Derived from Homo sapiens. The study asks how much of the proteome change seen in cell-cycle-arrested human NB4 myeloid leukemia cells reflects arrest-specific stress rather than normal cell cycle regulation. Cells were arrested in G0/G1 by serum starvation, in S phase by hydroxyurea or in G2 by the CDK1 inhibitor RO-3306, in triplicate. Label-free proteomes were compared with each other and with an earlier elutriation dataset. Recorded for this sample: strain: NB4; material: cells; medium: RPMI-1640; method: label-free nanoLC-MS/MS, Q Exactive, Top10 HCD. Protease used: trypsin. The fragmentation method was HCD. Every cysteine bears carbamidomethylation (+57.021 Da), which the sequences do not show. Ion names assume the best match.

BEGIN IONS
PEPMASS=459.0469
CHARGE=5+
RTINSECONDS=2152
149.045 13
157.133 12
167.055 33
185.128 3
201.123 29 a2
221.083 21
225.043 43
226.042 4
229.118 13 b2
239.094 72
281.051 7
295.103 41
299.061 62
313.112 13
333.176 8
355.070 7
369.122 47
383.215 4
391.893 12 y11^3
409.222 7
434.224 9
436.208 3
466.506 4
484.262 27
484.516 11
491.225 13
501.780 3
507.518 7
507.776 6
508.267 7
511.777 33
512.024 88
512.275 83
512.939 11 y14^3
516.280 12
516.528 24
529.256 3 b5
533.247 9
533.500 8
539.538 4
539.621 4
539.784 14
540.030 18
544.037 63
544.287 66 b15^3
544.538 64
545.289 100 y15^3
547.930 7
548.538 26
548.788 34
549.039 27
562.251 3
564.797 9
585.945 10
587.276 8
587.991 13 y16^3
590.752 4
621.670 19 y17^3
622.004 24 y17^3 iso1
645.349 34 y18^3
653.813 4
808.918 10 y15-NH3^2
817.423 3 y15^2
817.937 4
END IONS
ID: VEQATKPSFESGRRGPPPPPR with an M+1 precursor
Conf.: 85%
Modifications: none | Calculated monoisotopic mass: 2289.1978 Da | Organism: Homo sapiens | Observed mass: 2290.198 Da (M+1 peak)